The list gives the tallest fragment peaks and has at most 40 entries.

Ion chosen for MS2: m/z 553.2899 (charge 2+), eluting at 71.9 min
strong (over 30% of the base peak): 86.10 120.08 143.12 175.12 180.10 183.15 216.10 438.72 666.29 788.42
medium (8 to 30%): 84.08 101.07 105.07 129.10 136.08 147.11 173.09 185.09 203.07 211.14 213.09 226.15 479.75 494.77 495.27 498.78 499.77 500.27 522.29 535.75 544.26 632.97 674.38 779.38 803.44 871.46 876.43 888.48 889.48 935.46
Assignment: [+57.0215]-LM[+15.9949]NGEITVR
Est. probability: 85%
Alternative assignments: other (15%)
Mods: carbamidomethylation on the N-terminus and oxidation on M2
Molecular formula: C45H80N14O16S
Calculated mass: 1104.5597 Da
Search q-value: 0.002
Neutral mass: 1104.565 Da
Fragment matches: 86.10 immonium L/I | 143.12 a1 | 175.12 y1 | 674.38 y6 | 788.42 y7 | 871.46 y8-CH4SO | 935.46 y8

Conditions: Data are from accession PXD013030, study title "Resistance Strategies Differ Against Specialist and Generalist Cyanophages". Sample conditions: organism: Synechococcus; treatment: uninfected. The digest was prepared with trypsin. Which instrument and fragmentation? Q Exactive and HCD.